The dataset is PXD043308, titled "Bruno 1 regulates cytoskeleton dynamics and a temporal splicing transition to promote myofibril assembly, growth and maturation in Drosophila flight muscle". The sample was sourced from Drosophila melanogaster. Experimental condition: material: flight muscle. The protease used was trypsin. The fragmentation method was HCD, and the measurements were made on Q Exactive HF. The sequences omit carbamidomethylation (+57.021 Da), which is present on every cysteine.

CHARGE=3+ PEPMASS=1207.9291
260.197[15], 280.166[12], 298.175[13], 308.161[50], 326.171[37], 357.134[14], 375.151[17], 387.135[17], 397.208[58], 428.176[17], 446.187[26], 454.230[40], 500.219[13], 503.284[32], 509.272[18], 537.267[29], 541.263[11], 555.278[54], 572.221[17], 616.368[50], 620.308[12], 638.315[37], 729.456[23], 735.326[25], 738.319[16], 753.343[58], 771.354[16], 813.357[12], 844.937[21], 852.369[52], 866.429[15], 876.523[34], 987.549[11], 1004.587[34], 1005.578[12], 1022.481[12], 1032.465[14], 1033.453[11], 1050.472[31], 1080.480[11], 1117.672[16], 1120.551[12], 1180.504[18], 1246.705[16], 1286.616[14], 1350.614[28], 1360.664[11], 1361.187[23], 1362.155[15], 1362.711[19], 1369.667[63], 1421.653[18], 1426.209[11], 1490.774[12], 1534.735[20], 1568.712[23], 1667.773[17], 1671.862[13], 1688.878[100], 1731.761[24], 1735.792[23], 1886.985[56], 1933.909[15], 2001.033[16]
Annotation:
260.197: y2
503.284: y4
616.368: y5
729.456: y6
876.523: y7
1004.587: y8
1117.672: y9
1246.705: y10
1490.774: y12
1688.878: y14
844.937: y14 2+
1886.985: y16
2001.033: y17
1369.667: y23 2+
1426.209: y24 2+
326.171: b3
397.208: b4
454.230: b5
555.278: b6
771.354: b8
1735.792: b16
1933.909: b18
987.549: y8-NH3
1671.862: y14-NH3
1360.664: y23-H2O 2+
308.161: b3-H2O
537.267: b6-H2O
638.315: b7-H2O
753.343: b8-H2O
866.429: b9-H2O
298.175: a3
375.151: int(GTTD)
387.135: int(PCE)
500.219: int(LPCE)
572.221: int(PTEDE)
Suggested sequence: (-17.03)-QTIAGTTDLPCEITHNPTPTEDEIQFILNEIK
How sure: very strong
Competing matches: nothing close
Precursor mass error: +2.7 ppm
Intensity explained: 66%
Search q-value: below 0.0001
Species: Drosophila melanogaster
Precursor neutral mass: 3620.765 Da
Order taken from the database: Q1-I3, T7-D8, P10-H15, P17-T18, P19-T20, E21-D22, N29-E30, I31-K32